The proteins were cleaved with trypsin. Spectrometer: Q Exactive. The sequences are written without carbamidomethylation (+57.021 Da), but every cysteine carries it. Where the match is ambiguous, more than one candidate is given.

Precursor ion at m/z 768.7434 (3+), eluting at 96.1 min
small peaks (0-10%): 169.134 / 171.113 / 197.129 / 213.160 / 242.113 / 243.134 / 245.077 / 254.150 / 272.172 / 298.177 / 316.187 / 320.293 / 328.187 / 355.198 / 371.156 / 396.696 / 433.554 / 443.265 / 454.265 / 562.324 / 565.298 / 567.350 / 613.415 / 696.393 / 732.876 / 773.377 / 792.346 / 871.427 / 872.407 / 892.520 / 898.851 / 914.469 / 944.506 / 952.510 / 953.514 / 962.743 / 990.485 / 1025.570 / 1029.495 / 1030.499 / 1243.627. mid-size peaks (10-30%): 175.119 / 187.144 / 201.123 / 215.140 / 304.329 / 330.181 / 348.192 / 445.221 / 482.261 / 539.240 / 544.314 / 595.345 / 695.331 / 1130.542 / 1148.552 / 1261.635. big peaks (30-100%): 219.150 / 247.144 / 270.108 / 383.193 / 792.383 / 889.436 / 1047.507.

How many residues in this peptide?
A total of 22 residues.

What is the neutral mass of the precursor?
2303.208 Da, obtained as 3 × (m/z − 1.00728).

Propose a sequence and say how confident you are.
FVTLTPGDLVITGTPPGVGCFR, very high, 99%

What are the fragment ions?
ion	m/z
y1	175.119
internal-TL-28	187.144
internal-TL-18	197.129
internal-VT	201.123
internal-LV	213.160
internal-TL	215.140
a2	219.150
b2	247.144
internal-PGV	254.150
internal-PGD	270.108
internal-TLT-18	298.177
internal-TLT	316.187
internal-DLV	328.187
b3-18	330.181
b3	348.192
internal-TPGD	371.156
internal-PGDL	383.193
y7^2+	396.696
b4-18	443.265
y8^2+	445.221
internal-PGDLV	482.261
y4	539.240
b5-18	544.314
b5	562.324
internal-PGDLVI	595.345
y6	695.331
y7	792.383
y8-17	872.407
y8	889.436
b9	944.506
y9	990.485
b10-18	1025.570
y10-18	1029.495
y10-18 iso1	1030.499
y10	1047.507
y11-18	1130.542
y11	1148.552
y12-18	1243.627
y12	1261.635

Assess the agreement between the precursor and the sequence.
m/z calculated: 768.7401. Resulting error: +4.3 ppm.

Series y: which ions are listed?
y1, y4, y6, y7, y8, y9, y10, y11 and y12.

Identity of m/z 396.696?
The peak at m/z 396.696 is assigned to y7^2+, which represents the last 7 residues (PGVGCFR), charge 2+.